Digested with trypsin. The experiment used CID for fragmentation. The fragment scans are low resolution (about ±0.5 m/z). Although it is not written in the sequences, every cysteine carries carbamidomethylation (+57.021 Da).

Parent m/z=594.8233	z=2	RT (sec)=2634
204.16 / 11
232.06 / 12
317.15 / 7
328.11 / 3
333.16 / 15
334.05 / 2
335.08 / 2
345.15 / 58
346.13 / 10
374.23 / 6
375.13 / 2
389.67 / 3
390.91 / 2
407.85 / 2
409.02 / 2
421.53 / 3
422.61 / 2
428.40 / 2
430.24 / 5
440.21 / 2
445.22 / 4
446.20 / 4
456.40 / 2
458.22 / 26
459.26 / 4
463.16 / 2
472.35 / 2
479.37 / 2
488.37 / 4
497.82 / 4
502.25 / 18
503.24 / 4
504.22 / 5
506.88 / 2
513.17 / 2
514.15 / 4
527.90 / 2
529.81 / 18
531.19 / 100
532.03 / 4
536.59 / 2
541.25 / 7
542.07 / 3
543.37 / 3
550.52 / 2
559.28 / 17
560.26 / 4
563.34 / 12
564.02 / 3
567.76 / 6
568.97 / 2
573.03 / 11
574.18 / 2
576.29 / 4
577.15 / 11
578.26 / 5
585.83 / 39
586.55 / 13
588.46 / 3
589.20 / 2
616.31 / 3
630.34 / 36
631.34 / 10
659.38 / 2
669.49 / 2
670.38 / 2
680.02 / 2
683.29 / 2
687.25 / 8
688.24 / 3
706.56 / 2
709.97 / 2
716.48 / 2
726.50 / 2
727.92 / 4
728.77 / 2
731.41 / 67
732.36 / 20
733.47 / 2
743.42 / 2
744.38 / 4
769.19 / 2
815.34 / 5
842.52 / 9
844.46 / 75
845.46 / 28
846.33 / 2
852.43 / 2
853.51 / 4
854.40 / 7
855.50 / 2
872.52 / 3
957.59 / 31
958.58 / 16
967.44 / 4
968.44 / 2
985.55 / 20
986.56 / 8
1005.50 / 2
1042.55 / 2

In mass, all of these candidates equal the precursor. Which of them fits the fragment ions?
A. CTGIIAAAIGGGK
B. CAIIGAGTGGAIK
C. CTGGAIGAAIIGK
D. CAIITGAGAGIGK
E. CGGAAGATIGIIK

D
How many b and y ions match? 7 for A, 12 for B, 8 for C, 23 for D and 6 for E.

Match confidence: high
Explained peaks:
- 204.16: y2
- 232.06: b2
- 345.15: b3
- 374.23: y4
- 375.13: y4 iso1
- 430.24: a4
- 445.22: y5
- 458.22: b4
- 459.26: b4 iso1
- 502.25: y6
- 503.24: y6 iso1
- 531.19: a5
- 541.25: b5-H2O
- 542.07: b5-H2O iso1
- 559.28: b5
- 560.26: b5 iso1
- 585.83: precursor-H2O(2+)
- 616.31: b6
- 630.34: y8
- 631.34: y8 iso1
- 687.25: b7
- 688.24: b7 iso1
- 731.41: y9
- 732.36: y9 iso1
- 744.38: b8
- 815.34: b9
- 844.46: y10
- 845.46: y10 iso1
- 854.40: b10-H2O
- 855.50: b10-H2O iso1
- 872.52: b10
- 957.59: y11
- 958.58: y11 iso1
- 967.44: b11-H2O
- 968.44: b11-H2O iso1
- 985.55: b11
- 986.56: b11 iso1
- 1042.55: b12